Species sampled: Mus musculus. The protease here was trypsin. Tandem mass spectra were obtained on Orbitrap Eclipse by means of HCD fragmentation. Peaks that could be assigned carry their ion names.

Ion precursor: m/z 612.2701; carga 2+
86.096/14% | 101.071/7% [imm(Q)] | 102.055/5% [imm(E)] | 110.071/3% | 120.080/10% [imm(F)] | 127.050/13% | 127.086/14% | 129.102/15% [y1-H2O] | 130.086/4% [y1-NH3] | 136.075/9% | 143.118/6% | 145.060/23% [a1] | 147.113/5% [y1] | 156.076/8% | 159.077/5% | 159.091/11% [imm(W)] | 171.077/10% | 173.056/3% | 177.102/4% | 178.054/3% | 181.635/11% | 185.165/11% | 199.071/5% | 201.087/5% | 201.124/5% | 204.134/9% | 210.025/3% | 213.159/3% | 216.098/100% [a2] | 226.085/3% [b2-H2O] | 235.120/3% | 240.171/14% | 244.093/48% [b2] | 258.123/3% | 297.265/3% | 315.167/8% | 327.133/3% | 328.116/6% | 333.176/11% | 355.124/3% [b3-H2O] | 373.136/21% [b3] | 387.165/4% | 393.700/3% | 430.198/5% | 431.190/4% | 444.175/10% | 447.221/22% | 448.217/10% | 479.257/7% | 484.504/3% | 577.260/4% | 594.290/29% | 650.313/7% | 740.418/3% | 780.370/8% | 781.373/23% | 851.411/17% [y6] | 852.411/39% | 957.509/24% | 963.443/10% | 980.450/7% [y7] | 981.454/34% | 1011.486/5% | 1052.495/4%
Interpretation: D(cam)AEEWFNQK (prob. 60%); or (cam)-DAEEWFNQK (prob. 30%)
These differ only in where the modification sits.
Protein: Keratin, type I cytoskeletal 10 (Krt10, P02535); Taxon: Mus musculus